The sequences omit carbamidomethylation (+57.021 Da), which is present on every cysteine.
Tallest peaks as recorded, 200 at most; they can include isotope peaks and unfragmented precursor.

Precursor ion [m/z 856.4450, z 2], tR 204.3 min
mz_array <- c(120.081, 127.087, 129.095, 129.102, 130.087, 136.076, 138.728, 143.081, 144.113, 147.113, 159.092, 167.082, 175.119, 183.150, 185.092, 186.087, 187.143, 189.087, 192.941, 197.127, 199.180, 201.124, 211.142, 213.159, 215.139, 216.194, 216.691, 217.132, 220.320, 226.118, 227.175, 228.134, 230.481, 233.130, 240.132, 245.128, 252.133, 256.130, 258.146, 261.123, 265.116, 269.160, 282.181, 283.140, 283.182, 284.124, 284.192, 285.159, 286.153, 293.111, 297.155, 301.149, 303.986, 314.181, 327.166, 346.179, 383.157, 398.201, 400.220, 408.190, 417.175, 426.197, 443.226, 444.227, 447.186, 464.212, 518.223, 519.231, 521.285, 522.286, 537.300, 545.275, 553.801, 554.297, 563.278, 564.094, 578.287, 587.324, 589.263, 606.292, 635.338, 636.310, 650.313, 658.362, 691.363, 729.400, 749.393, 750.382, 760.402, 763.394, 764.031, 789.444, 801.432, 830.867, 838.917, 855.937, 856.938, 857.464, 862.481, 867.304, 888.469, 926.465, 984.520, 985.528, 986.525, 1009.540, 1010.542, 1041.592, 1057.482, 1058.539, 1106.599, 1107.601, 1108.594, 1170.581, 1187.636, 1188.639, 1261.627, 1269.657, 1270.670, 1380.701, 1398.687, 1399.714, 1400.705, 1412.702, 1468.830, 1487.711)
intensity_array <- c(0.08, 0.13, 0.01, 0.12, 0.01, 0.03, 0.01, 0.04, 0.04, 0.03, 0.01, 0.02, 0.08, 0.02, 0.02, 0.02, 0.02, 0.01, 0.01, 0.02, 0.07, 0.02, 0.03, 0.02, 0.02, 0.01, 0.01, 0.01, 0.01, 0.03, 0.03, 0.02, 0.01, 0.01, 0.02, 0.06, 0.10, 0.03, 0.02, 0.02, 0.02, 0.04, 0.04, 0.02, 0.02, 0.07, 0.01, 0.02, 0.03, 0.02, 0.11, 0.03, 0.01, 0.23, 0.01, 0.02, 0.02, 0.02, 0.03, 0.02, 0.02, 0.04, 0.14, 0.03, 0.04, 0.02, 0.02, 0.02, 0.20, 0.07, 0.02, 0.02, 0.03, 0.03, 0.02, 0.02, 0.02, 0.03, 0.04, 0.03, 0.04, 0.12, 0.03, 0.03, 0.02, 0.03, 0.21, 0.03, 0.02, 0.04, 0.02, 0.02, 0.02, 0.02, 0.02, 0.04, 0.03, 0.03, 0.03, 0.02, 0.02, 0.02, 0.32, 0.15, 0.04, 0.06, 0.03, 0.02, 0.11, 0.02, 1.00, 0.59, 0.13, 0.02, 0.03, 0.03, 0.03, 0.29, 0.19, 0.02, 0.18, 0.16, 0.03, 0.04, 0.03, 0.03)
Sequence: [Carbamyl]-AAKEYPFILDAFQR, probability 0.99
Monoisotopic mass: 1710.8730 Da; Mass error: +1.5 ppm; Explained intensity: 58%; Bond coverage: 10 of 13; Species: Homo sapiens; Precursor neutral mass: 1710.875 Da
Explained peaks:
ion	m/z
immonium F	120.081
immonium Y	136.076
y1	175.119
b2	186.087
internal IL-CO	199.180
internal PF-CO	217.132
internal IL	227.175
internal YP-CO	233.130
internal KE-H2O	240.132
internal PF	245.128
internal KE	258.146
internal YP	261.123
internal EY-CO	265.116
y2-NH3	286.153
internal EY	293.111
b3-NH3	297.155
b3	314.181
internal YPF	408.190
b4-NH3	426.197
b4	443.226
b4 iso1	444.227
y4	521.285
y4 iso1	522.286
y9²⁺	553.801
y9²⁺ iso1	554.297
b5-NH3	589.263
b5	606.292
y10²⁺	635.338
y5	636.310
y6	749.393
y7	862.481
y8	1009.540
y8 iso1	1010.542
y9	1106.599
y9 iso1	1107.601
y10	1269.657
y10 iso1	1270.670
y11-H2O	1380.701
y11	1398.687

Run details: The sample was taken from Homo sapiens. Recorded for this sample: strain: LoVo. Proteolysis: trypsin. The peptide ions were fragmented by HCD.